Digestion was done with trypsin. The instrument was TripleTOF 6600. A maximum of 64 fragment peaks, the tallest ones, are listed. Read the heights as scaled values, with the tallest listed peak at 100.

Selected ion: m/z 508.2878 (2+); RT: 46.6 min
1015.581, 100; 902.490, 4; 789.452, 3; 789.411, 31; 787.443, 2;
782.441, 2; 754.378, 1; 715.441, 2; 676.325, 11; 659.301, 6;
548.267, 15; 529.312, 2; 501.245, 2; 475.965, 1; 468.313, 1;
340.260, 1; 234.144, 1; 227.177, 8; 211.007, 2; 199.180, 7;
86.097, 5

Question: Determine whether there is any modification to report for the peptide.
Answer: The answer is no.

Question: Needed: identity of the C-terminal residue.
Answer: Residue: lysine (K).

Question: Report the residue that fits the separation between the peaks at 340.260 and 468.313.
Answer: The residue matching the gap of 128.053 is glutamine (Q), residue mass 128.059.

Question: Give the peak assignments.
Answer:
imm L/I: 86.097
a2: 199.180
b2: 227.177
y2: 234.144
b3: 340.260
b4: 468.313
y6: 548.267
y7-NH3: 659.301
y7: 676.325
b8: 782.441
y8: 789.411
y9: 902.490
precursor: 1015.581

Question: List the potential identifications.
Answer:
  LLLQGAADSK, probability 90%

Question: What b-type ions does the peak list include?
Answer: b2, b3, b4 and b8.

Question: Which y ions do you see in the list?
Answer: y2, y6, y7, y8 and y9.